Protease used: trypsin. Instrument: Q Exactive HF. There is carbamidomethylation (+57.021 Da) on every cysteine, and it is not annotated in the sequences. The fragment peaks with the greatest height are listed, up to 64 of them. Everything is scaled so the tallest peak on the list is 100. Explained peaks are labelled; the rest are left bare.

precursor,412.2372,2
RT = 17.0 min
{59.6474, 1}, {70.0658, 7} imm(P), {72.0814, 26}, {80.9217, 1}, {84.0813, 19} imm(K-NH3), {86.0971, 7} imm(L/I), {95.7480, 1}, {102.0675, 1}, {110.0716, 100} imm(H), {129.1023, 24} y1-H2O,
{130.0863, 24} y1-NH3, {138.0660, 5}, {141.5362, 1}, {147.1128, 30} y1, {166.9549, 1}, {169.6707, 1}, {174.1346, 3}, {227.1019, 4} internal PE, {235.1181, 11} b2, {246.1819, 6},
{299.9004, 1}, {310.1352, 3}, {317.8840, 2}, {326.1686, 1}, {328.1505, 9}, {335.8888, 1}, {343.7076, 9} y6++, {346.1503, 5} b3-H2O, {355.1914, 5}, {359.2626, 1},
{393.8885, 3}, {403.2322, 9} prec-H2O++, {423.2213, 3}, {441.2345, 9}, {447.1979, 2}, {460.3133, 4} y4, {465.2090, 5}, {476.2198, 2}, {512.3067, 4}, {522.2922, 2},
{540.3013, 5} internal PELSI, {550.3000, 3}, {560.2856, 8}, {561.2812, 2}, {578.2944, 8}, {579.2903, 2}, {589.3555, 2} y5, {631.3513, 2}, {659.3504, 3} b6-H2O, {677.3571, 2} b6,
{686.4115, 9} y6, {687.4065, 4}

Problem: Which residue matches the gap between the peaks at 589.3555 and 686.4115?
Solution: Gap 97.0560: proline (P), residue mass 97.0528.

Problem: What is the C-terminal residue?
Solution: Lysine (K)

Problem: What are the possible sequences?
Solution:
  HPELSIK (98%)

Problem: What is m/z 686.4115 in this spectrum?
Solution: Peak at m/z 686.4115, assigned y6: the last 6 residues (PELSIK), charge 1+.

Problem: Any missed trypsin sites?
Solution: The peptide contains none.

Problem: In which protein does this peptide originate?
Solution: Glutamyl-tRNA(Gln) amidotransferase subunit A (BATR1942_12175, A0ABM5LZR8), residues 462 to 468.